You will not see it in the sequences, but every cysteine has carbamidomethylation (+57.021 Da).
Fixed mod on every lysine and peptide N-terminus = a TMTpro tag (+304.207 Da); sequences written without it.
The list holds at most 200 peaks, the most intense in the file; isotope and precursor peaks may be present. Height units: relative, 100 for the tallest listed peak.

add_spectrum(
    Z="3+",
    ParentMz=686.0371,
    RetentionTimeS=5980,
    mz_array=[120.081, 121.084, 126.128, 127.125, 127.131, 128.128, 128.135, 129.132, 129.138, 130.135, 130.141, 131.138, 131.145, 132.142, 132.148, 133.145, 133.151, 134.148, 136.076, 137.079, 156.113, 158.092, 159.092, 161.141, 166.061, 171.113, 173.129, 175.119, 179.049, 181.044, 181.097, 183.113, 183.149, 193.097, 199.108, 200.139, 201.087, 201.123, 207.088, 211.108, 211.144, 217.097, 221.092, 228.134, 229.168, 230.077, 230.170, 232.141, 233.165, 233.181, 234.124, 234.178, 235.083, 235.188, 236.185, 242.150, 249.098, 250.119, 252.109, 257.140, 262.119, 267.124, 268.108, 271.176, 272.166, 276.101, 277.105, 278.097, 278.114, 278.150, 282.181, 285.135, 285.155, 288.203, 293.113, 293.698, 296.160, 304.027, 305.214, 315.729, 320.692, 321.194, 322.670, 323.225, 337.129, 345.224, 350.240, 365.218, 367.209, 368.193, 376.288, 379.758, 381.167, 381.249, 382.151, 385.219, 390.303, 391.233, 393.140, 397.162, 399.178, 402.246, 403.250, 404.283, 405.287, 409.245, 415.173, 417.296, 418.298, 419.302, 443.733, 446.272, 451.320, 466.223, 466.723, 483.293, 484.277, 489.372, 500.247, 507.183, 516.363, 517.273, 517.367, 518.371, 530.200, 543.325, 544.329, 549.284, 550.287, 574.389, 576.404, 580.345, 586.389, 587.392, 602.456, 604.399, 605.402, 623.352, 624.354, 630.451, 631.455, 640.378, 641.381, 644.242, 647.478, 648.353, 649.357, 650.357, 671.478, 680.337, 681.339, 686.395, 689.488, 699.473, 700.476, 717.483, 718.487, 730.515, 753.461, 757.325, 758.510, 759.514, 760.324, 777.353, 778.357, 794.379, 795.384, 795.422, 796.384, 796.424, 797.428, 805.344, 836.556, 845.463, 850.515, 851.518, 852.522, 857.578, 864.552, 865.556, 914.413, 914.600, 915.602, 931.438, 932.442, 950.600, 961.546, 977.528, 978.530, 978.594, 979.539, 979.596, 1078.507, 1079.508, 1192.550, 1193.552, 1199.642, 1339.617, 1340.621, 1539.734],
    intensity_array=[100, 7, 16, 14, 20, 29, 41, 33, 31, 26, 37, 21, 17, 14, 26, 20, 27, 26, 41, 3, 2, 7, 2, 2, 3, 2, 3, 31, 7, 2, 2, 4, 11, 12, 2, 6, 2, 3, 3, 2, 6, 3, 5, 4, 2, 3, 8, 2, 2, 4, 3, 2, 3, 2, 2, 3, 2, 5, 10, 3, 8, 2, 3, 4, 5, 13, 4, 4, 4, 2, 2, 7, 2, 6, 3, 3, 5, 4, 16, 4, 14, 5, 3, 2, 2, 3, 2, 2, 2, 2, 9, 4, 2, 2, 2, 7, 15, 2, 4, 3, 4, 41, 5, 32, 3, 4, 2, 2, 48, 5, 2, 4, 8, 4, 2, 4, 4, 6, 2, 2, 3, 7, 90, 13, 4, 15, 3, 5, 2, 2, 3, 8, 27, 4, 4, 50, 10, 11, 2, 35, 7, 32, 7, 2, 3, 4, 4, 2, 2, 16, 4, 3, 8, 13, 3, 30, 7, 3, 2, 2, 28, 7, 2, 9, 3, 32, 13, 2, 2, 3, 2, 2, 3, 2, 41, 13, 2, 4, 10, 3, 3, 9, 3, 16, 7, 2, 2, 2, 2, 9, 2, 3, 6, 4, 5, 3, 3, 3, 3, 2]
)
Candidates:
  LVSLFNFHNYDNLR | 99%
Mods: only the fixed ones; Molecular formula: C89[13C]7H143N23[15N]2O25; Calculated monoisotopic mass: 2055.0862 Da; Precursor error: +1.6 ppm; Explained intensity: 69%; Bond coverage: 13 of 13; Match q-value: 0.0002; Source protein: Glutaminase liver isoform, mitochondrial (Gls2, P28492); Location: 454-467; Taxon: Rattus norvegicus
Fragment annotation:
y1: 175.119
y2: 288.203
y3: 402.246
y4: 517.273
y5: 680.337
y6: 794.379
y7: 931.438
y7^2: 466.223
y8: 1078.507
y9: 1192.550
y10: 1339.617
y12: 1539.734
b1: 418.298
b2: 517.367
b3: 604.399
b4: 717.483
b5: 864.552
b6: 978.594
y1-NH3: 158.092
y2-NH3: 271.176
y3-NH3: 385.219
y4-NH3: 500.247
y6-NH3: 777.353
y7-NH3: 914.413
b3-H2O: 586.389
b4-H2O: 699.473
b8-NH3^2: 623.352
a1: 390.303
a2: 489.372
a3: 576.404
a4: 689.488
a5: 836.556
a6: 950.600
internal SL-CO: 173.129
internal SL-H2O: 183.113
internal NL-CO: 200.139
internal SL: 201.123
internal NL: 228.134
internal DN: 230.077
internal FN-CO: 234.124
internal NY-CO: 250.119
internal HN: 252.109
internal FH-CO: 257.140
internal FN: 262.119
internal NY: 278.114
internal FH: 285.135
internal NYD: 393.140
internal NFH: 399.178
internal HNY: 415.173
internal NYDN: 507.183
internal HNYD: 530.200
immonium F: 120.081
immonium Y: 136.076
whole tag: 305.214
tag reporter: 126.128
tag reporter: 127.125
tag reporter: 127.131
tag reporter: 128.128
tag reporter: 128.135
tag reporter: 129.132
tag reporter: 129.138
tag reporter: 130.135
tag reporter: 130.141
tag reporter: 131.138
tag reporter: 131.145
tag reporter: 132.142
tag reporter: 132.148
tag reporter: 133.145
tag reporter: 133.151
tag reporter: 134.148
immonium F iso1: 121.084
immonium Y iso1: 137.079
y3 iso1: 403.250
b1 iso1: 419.302
y7^2 iso1: 466.723
b2 iso1: 518.371
b3-H2O iso1: 587.392
b3 iso1: 605.402
y5 iso1: 681.339
b4-H2O iso1: 700.476
b4 iso1: 718.487
y6-NH3 iso1: 778.357
y6 iso1: 795.384
y6 iso2: 796.384
b5 iso1: 865.556
y7 iso1: 932.442
b6 iso1: 979.596
y8 iso1: 1079.508
y9 iso1: 1193.552
y10 iso1: 1340.621
Likely also present: VLIQVGYEPLPPTIGR/3 at m/z 686.07, with y2 232.141, y3 345.224, y4 446.272, y5 543.325, b3 630.451, y6 640.378, y7 753.461, b4 758.510, y8 850.515, b5 857.578, b6 914.600, y11 1199.642

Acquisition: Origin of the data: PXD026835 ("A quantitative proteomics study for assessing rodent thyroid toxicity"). The specimen is from Rattus norvegicus. Sample details: strain: Wistar (RjHan:WI), male; material: liver; fraction: 1. The peptides come from proteins digested with trypsin. Acquired on Q Exactive HF with HCD.